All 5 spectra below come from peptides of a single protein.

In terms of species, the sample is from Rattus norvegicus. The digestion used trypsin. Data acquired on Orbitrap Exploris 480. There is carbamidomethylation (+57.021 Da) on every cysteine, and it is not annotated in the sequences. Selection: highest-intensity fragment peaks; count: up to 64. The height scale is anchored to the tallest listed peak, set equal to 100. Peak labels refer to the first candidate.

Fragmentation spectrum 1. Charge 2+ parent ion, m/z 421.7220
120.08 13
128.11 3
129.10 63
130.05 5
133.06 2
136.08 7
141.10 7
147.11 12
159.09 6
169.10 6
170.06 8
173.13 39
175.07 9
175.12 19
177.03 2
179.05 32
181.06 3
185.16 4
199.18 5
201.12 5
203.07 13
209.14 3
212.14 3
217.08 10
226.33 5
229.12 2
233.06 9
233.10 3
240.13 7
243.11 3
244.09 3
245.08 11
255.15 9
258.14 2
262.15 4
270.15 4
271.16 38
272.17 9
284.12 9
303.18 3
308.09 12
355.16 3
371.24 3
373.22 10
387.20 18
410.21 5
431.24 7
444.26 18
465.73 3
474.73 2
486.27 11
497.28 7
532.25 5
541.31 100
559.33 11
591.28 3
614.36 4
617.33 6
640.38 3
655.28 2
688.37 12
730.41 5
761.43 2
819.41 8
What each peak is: 175.12 y1, 272.17 y2, 373.22 y3, 444.26 y4, 541.31 y5, 271.16 y5 2+, 640.38 y6, 203.07 b2, 255.15 y2-NH3, 262.15 y5-H2O 2+, 284.12 b3-H2O, 175.07 a2, 270.15 int PAT
Best match: DSVPATPR
Assignment confidence: 99%
Further peaks fit a co-eluting peptide: SLDEMEKQQR, charge 3, m/z 421.87; its peaks: 201.12 b2, 303.18 y2, 431.24 y3, 559.33 y4, 688.37 y5, 819.41 y6

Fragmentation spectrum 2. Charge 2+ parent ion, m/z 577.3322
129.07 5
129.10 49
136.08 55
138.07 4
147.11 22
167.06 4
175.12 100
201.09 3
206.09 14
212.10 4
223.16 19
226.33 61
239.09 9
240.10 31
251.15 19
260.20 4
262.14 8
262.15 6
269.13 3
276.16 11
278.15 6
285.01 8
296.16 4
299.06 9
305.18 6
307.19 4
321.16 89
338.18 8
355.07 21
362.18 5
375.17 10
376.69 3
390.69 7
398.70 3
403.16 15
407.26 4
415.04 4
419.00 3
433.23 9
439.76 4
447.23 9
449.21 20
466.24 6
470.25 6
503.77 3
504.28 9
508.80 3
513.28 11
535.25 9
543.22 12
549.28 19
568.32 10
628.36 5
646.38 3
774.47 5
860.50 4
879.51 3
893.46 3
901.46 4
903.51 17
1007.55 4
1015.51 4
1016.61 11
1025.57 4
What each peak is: 147.11 y1, 276.16 y2, 646.38 y5, 774.47 y6, 903.51 y7, 1016.61 y8, 508.80 y8 2+, 251.15 b2, 439.76 b7 2+, 1007.55 b8, 504.28 b8 2+, 129.10 y1-H2O, 628.36 y5-H2O, 362.18 b3-H2O, 860.50 b7-H2O, 223.16 a2, 568.32 precursor-H2O 2+
Best match: HLEKEKLEK
Assignment confidence: 99%

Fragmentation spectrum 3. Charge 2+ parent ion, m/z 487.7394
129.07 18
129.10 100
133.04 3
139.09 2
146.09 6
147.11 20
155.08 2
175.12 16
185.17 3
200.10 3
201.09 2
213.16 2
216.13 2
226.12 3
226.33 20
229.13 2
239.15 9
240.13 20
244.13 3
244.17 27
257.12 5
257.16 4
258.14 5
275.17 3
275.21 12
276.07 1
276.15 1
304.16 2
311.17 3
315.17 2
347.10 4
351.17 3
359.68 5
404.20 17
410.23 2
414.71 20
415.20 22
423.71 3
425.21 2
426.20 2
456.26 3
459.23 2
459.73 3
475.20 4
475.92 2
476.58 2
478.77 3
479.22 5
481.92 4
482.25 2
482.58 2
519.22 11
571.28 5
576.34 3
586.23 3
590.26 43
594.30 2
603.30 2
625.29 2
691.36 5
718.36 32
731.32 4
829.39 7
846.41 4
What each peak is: 147.11 y1, 244.17 y2, 404.20 y3, 519.22 y4, 590.26 y5, 718.36 y6, 359.68 y6 2+, 846.41 y7, 423.71 y7 2+, 459.23 y8 2+, 129.07 b2, 257.12 b3, 456.26 b5, 571.28 b6, 731.32 b7, 129.10 y1-H2O, 351.17 y6-NH3 2+, 829.39 y7-NH3, 414.71 y7-H2O 2+, 415.20 y7-NH3 2+, 229.13 a3, 479.22 precursor-NH3 2+, 200.10 int AQ, 257.16 int QK, 276.07 int DC, 315.17 int KAD, 347.10 int ADC, 475.20 int KADC, 133.04 imm C(cam), 459.73 y8 2+ M+1
Best match: GAQKADCPK
Assignment confidence: 99%

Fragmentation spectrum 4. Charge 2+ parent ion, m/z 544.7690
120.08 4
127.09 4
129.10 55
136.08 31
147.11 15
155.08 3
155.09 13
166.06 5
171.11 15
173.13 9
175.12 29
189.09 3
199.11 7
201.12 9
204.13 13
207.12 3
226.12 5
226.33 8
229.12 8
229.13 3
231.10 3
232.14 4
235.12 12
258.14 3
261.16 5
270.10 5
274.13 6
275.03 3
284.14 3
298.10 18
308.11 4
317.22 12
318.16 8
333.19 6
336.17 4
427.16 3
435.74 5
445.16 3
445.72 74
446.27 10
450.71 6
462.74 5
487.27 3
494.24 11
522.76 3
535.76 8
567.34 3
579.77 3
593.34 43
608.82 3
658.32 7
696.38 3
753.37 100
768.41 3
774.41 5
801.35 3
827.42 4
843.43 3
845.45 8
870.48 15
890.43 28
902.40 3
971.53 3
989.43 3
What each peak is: 175.12 y1, 232.14 y2, 333.19 y3, 446.27 y4, 593.34 y5, 753.37 y6, 890.43 y7, 445.72 y7 2+, 494.24 y8 2+, 199.11 b2, 336.17 b3, 318.16 b3-H2O, 171.11 a2, 535.76 precursor-H2O 2+, 207.12 int PH-CO, 235.12 int PH, 270.10 int HC-CO, 298.10 int HC, 308.11 int CF, 445.16 int HCF, 120.08 imm F
Best match: TPHCFLTGR
Assignment confidence: 99%

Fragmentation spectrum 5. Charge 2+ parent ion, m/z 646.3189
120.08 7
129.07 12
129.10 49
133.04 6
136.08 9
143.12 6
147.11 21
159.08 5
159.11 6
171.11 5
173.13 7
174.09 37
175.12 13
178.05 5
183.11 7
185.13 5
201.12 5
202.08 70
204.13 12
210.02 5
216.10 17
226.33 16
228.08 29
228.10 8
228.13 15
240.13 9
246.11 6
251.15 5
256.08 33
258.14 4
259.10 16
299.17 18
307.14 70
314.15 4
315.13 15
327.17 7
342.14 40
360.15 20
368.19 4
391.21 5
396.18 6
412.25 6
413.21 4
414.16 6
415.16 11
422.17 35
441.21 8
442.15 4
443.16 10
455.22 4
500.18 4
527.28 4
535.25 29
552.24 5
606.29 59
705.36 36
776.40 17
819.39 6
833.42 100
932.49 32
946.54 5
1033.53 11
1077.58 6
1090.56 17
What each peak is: 147.11 y1, 307.14 y2, 422.17 y3, 535.25 y4, 606.29 y5, 705.36 y6, 776.40 y7, 833.42 y8, 932.49 y9, 1033.53 y10, 1090.56 y11, 202.08 b2, 259.10 b3, 360.15 b4, 129.10 y1-H2O, 342.14 b4-H2O, 441.21 b5-H2O, 174.09 a2, 129.07 int GA, 143.12 int AV-CO, 159.08 int GT, 171.11 int AV, 173.13 int TV-CO, 183.11 int TV-H2O, 185.13 int AL, 201.12 int TV, 228.10 int SGT-H2O, 228.13 int VGA, 240.13 int GTV-H2O, 246.11 int SGT, 258.14 int GTV, 299.17 int GAVA, 133.04 imm C(cam)
Best match: NSGTVGAVALDCK
Assignment confidence: 99%

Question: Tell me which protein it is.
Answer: Isoaspartyl peptidase/L-asparaginase (Asrgl1, Q8VI04).

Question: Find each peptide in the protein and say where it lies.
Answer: DSVPATPR (12-19), TPHCFLTGR (135-143), HLEKEKLEK (170-178), GAQKADCPK (179-187), NSGTVGAVALDCK (188-200).

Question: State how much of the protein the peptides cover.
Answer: 48 of 333 amino acid residues (14%).